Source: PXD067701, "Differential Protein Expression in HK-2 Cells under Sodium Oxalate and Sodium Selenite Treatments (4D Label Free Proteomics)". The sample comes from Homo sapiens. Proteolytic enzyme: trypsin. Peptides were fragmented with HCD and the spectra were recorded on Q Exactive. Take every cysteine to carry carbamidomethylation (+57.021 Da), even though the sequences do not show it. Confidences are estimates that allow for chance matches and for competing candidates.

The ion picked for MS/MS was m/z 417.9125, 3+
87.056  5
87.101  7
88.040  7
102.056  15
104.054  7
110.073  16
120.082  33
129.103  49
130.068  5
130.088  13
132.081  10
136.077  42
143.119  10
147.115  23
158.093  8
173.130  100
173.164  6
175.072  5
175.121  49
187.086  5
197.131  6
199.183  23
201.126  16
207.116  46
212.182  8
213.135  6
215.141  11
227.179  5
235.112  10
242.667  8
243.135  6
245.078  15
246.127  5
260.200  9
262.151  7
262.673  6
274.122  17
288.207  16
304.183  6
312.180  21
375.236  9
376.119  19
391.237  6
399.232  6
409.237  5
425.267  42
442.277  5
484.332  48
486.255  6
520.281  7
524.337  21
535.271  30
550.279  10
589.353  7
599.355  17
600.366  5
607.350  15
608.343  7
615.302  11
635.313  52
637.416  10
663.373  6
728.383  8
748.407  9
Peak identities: 88.040 a1; 102.056 E immonium; 110.073 H immonium; 158.093 y1-NH3; 175.121 y1; 213.135 y3++; 262.673 y4++; 312.180 y2; 425.267 y3; 486.255 b4; 524.337 y4; 615.302 b5; 637.416 y5; 728.383 b6
Leading candidate: DKEIELVIHR [fairly high, 95%]
PTMs: none | Precursor error: +13.9 ppm | Intensity explained: 22% | Protein match: Centrosomal protein of 131 kDa (CEP131, Q9UPN4) | Taxon: Homo sapiens | Measured neutral mass: 1250.716 Da